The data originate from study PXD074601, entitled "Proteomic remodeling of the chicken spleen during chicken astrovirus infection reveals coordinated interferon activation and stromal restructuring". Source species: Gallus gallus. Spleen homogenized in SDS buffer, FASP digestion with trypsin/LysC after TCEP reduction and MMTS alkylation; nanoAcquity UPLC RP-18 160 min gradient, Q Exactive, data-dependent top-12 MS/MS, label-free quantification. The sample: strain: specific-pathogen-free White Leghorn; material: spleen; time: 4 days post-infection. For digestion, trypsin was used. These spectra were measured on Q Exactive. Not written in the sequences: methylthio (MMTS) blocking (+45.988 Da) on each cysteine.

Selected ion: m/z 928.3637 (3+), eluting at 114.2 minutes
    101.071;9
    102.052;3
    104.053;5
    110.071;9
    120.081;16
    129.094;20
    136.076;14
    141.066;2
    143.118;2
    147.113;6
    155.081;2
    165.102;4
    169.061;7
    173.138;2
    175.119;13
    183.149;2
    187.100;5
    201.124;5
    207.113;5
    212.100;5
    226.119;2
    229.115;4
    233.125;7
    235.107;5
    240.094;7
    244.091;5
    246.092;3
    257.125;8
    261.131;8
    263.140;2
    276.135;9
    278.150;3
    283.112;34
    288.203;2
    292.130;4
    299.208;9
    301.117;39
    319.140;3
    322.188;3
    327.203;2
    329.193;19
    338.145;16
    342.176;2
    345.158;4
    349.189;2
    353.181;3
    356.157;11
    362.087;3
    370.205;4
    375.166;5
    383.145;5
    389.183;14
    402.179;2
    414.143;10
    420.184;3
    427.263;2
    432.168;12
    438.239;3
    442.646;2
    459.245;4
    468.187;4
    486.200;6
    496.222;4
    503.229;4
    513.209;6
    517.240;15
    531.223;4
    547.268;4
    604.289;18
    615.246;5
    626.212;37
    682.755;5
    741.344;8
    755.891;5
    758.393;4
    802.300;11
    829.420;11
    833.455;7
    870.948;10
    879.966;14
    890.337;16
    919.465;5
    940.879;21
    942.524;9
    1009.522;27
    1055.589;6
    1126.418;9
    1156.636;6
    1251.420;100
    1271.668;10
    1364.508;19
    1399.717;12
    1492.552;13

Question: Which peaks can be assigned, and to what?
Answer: 1251.420 y11, 301.117 b3, 626.212 y11++, 940.879 y16++, 329.193 y3, 1364.508 y12, 604.289 y6, 890.337 y8, 517.240 internal PYQQ, 136.076 Y immonium, 389.183 internal PYQ, 175.119 y1, 1492.552 y13, 802.300 y14-NH3++, 414.143 b4-H2O, 101.071 Q immonium, 110.071 H immonium, 741.344 y7, 257.125 internal QQ, 169.061 b2-H2O, 513.209 b5-H2O, 682.755 y12++, 375.166 internal NPY, 244.091 internal EN, 104.053 M immonium, 370.205 internal QQL, 547.268 y5, 503.229 a5, 292.130 internal YQ, 531.223 b5, 165.102 y3++, 345.158 internal NMV, 246.092 internal NM, 362.087 internal PCD, 402.179 internal GNMV, 155.081 internal PG

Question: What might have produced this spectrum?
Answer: EGNMVEENPYQQLPCDCHGSMPGR
Conf.: confident
Probable co-eluting peptide: IGGVQQDTILAEGLHFR [z=2] - 322.188 y2, 327.203 b4, 459.245 y3, 758.393 y6, 1271.668 y11